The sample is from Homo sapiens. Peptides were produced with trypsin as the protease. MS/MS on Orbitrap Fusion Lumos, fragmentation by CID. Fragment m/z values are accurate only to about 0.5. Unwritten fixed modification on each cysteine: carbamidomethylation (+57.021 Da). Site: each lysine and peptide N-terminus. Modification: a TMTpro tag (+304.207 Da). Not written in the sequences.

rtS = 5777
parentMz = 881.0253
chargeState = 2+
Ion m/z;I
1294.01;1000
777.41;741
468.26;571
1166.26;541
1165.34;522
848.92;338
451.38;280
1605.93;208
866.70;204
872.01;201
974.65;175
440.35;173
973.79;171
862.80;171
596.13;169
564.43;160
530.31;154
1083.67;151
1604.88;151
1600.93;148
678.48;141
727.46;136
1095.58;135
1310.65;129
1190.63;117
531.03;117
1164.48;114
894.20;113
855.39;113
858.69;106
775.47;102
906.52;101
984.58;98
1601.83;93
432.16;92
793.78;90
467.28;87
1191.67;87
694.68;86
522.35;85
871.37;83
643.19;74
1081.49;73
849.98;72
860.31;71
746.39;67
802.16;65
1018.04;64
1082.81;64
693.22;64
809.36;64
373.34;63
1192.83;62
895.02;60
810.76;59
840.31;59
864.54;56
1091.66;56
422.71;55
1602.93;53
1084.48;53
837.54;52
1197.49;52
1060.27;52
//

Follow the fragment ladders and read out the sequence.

The neutral mass calculated from the precursor m/z 881.0253 and charge 2+ is 1760.036 Da.

Beginning at water plus a proton (19.018), read the y ions from the C-terminus:
y1 451.38: +432.36 = K(+304.21)
y2 564.43: +113.05 = L/I
y3 727.46: +163.03 = Y
y5 984.58: +257.12 = perhaps A + W, or C(+57.02) + P, or E + Q, or R + T (order unknown)
y6 1083.67: +99.09 = V
y8 1294.01: +210.34 = perhaps L/I + P (order unknown)
Taking the last y ion from MH+ leaves 467.03 = Y with the terminal +304.21

Reading from the N-terminal end, the b series starts at a proton (1.007):
b1 468.26: +467.25 = Y with the terminal +304.21
b3 678.48: +210.22 = perhaps L/I + P (order unknown)
b4 777.41: +98.93 = V
b5 906.52: +129.11 = E
b(n) 1310.65: +404.13 = an open gap
Subtract the last b ion from the whole peptide (MH+, less water): 432.38 = K(+304.21)

Between the cleavages of b 906.52 and y 727.46, by the precursor mass: 128.07 = Q

What the steps support is Y<210.22>VEQYLK; they leave the rest open. Read L as L or I.

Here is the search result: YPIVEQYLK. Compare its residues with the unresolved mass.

PI accounts for the 210.22 gap (calc. 210.137).
The whole peptide comes to 1760.037 Da, against 1760.036 measured.

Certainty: very high, 99%
Fragment assignments: 440.35 a1 | 451.38 y1 | 468.26 b1 | 564.43 y2 | 678.48 b3 | 727.46 y3 | 777.41 b4 | 837.54 y4-H2O | 872.01 prec-H2O++ | 906.52 b5 | 984.58 y5 | 1083.67 y6 | 1084.48 y6 iso1 | 1294.01 y8 | 1310.65 b8